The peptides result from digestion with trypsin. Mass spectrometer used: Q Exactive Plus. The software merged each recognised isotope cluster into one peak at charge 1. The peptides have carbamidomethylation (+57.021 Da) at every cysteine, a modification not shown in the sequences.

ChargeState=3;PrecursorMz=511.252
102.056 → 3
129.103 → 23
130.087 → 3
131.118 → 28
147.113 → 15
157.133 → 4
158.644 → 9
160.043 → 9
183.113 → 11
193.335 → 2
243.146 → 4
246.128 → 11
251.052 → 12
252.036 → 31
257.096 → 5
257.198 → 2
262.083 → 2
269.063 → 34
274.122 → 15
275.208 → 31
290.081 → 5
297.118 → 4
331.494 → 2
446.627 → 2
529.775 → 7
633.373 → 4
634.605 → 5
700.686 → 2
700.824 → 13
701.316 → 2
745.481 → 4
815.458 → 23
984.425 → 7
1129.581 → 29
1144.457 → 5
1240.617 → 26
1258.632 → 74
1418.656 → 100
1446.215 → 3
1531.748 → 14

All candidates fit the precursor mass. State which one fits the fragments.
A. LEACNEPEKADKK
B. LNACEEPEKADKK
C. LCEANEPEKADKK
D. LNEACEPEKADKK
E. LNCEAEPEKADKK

Answer: C (LCEANEPEKADKK). For the b and y ions, the match counts are 5 for A, 4 for B, 8 for C, 4 for D and 4 for E.

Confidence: confident, 99%
Interpreted peaks:
1418.66  y(12)
1258.63  y(11)
275.21  y(2)
1129.58  y(10)
1240.62  y(11)-H2O
129.10  y(1)-H2O
815.46  y(7)
147.11  y(1)
274.12  b(2)
1531.75  prec
700.82  y(12)-H2O++
246.13  a(2)
529.78  y(9)++
290.08  int(CE)
102.06  imm(E)
130.09  y(1)-NH3
701.32  y(12)-NH3++
262.08  int(CE-CO)
257.20  y(2)-H2O